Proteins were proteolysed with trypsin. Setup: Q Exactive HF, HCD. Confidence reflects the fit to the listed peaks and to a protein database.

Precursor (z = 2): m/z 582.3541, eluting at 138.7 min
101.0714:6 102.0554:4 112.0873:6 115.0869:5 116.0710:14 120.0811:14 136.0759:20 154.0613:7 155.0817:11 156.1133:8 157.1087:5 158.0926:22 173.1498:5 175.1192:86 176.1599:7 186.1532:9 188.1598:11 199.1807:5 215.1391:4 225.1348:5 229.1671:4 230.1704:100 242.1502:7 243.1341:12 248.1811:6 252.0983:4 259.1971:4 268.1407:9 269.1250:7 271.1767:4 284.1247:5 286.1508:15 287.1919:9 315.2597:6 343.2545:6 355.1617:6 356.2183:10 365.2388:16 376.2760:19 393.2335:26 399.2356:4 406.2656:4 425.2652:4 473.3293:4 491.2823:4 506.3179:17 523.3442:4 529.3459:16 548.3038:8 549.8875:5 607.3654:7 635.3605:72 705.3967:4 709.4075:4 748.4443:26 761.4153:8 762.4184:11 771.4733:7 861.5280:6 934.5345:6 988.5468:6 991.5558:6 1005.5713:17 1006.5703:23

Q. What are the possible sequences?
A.
* [TMT6plex]-YLELIQR: 95%

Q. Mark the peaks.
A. imm(Q) = 101.0714 | imm(E) = 102.0554 | imm(R-NH3) = 112.0873 | imm(Y) = 136.0759 | y1-H2O = 157.1087 | y1-NH3 = 158.0926 | y1 = 175.1192 | int(LE-CO) = 215.1391 | intact tag = 230.1704 | int(IQ) = 242.1502 | int(LE) = 243.1341 | y2-NH3 = 286.1508 | int(LEL) = 356.2183 | a1 = 365.2388 | b1 = 393.2335 | y3-NH3 = 399.2356 | b2 = 506.3179 | y4 = 529.3459 | a3 = 607.3654 | b3 = 635.3605 | b4 = 748.4443 | y6 = 771.4733 | b5 = 861.5280